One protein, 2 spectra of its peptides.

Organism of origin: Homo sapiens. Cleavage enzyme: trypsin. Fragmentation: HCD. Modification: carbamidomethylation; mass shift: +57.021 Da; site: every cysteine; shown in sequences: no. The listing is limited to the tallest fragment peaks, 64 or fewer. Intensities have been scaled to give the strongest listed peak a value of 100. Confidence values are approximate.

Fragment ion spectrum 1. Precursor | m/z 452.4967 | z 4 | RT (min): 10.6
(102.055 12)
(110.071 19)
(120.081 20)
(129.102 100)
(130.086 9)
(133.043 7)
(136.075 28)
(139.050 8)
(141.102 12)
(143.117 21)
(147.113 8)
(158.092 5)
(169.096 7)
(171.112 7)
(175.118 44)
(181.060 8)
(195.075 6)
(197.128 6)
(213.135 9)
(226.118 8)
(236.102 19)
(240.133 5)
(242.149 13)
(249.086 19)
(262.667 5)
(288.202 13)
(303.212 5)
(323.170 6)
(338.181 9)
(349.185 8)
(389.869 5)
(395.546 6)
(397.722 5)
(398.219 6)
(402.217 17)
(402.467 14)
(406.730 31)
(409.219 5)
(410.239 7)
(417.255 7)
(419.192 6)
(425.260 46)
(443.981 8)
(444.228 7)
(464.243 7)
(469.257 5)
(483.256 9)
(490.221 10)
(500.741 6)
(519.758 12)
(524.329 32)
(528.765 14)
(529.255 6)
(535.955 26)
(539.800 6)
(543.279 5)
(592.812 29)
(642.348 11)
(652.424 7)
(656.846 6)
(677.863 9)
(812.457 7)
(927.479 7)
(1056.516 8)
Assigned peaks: 102.06 = immonium E, 110.07 = immonium H, 133.04 = immonium C(cam), 158.09 = y1-NH3, 175.12 = y1, 195.08 = b2-NH3, 213.14 = y3^2+, 226.12 = int PAG, 242.15 = int AGL, 262.67 = y4^2+, 288.20 = y2, 395.55 = y9^3+, 398.22 = y6-NH3^2+, 406.73 = y6^2+, 410.24 = int PAGLA, 425.26 = y3, 464.24 = y7^2+, 519.76 = y8-H2O^2+, 524.33 = y4, 528.77 = y8^2+, 592.81 = y9^2+, 642.35 = y10^2+, 652.42 = y5, 677.86 = y11^2+, 812.46 = y6, 927.48 = y7, 1056.52 = y8
Sequences that fit: {"NPAGLAVKEDCKVHIR": "99%"}

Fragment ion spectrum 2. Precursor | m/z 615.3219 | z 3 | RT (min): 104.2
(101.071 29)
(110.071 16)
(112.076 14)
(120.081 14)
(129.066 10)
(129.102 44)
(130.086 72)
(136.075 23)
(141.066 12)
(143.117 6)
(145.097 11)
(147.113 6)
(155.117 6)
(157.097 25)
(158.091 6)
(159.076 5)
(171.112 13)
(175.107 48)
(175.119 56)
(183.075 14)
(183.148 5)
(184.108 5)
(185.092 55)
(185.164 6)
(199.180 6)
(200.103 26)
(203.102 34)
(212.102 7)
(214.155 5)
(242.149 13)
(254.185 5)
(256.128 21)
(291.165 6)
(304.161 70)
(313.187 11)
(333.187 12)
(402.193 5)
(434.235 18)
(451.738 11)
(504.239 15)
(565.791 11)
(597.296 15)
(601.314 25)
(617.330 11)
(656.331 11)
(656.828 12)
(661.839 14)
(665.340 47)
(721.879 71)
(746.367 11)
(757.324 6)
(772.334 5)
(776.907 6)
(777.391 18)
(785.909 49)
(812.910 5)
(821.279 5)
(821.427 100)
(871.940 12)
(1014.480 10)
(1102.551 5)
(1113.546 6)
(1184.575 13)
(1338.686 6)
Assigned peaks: 101.07 = immonium Q, 143.12 = int AV-CO, 158.09 = y1-NH3, 171.11 = int AV, 175.11 = a2, 175.12 = y1, 185.09 = b2-H2O, 200.10 = int AQ, 203.10 = b2, 214.16 = int QL-CO, 242.15 = int QL, 256.13 = b3-H2O, 304.16 = y2, 313.19 = int AQL, 402.19 = b4, 451.74 = y7^2+, 504.24 = y4, 565.79 = y9^2+, 601.31 = y10^2+, 617.33 = y5, 656.33 = y11-H2O^2+, 656.83 = y11-NH3^2+, 665.34 = y11^2+, 721.88 = y12^2+, 746.37 = y6, 776.91 = y13-H2O^2+, 777.39 = y13-NH3^2+, 785.91 = y13^2+, 812.91 = y14-NH3^2+, 821.43 = y14^2+, 871.94 = y15^2+, 1014.48 = y8-NH3, 1113.55 = y9-NH3, 1184.58 = y10-NH3
Sequences that fit: {"TTAQLQAVERELAEER": "99%"}

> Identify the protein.
Protein WWC3 (WWC3, Q9ULE0).

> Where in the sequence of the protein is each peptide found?
NPAGLAVKEDCKVHIR (750-765), TTAQLQAVERELAEER (894-909).

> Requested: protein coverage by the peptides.
32 of 1216 residues; coverage 3%.